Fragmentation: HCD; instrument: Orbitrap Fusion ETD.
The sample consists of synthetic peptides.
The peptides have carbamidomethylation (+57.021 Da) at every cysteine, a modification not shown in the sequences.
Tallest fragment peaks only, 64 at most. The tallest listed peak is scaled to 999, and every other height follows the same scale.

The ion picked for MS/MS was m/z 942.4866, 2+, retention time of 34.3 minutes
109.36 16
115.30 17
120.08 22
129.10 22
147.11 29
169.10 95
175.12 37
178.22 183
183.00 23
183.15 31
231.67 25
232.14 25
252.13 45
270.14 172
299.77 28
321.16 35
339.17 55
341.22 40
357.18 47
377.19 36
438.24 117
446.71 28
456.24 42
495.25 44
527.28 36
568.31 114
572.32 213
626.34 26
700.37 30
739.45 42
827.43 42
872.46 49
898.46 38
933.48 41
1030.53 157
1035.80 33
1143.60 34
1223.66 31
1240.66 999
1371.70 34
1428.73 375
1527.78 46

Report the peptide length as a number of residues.
It has 20 residues.

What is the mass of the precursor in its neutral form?
Applying (m/z − 1.00728) × 2 yields 1882.959 Da.

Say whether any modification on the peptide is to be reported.
No, nothing to report.

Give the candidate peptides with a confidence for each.
PATSVGMPLSAATQPGSVGR [0.99]

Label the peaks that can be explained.
169.10 b2, 175.12 y1, 232.14 y2, 252.13 b3-H2O, 270.14 b3, 339.17 b4-H2O, 357.18 b4, 438.24 b5-H2O, 456.24 b5, 495.25 b6-H2O, 572.32 y6, 700.37 y7, 872.46 y9, 933.48 precursor-H2O++, 1030.53 y11, 1143.60 y12, 1223.66 y13-NH3, 1240.66 y13, 1371.70 y14, 1428.73 y15, 1527.78 y16

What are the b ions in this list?
b2, b3, b4 and b5.

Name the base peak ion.
The ion observed at m/z 1240.66 is y13. It represents the last 13 residues (PLSAATQPGSVGR), charge 1+.

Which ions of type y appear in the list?
y1, y2, y6, y7, y9, y11, y12, y13, y14, y15 and y16.